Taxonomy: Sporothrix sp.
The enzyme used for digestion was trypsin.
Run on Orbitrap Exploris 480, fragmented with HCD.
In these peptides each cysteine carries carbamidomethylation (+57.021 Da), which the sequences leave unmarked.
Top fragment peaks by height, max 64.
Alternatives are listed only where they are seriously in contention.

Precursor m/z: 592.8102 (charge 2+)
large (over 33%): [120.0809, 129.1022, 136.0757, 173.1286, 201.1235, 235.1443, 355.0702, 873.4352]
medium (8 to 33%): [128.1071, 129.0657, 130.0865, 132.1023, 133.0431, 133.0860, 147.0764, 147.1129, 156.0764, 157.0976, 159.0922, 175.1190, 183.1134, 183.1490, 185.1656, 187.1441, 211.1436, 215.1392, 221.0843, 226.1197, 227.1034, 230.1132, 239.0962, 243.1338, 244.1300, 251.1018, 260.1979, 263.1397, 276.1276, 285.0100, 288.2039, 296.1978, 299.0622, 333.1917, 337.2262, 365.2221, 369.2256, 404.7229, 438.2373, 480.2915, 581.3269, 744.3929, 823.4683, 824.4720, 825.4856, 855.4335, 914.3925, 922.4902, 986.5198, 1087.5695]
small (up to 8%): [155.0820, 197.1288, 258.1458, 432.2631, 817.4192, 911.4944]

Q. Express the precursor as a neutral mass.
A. 1183.606 Da [(m/z − 1.00728) × 2].

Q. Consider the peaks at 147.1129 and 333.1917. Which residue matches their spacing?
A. For a gap of 186.0788, the match is tryptophan (W), with residue mass 186.0793.

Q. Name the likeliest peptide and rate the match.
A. YVQQFSVWK
Conf.: very likely, 95%

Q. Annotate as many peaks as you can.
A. y1 = 147.11, y2 = 333.19, y3 = 432.26, y7 = 922.49, b2 = 263.14, y1-18 = 129.10, y1-17 = 130.09, a2 = 235.14, Imm-F = 120.08, Imm-Y = 136.08, Imm-W = 159.09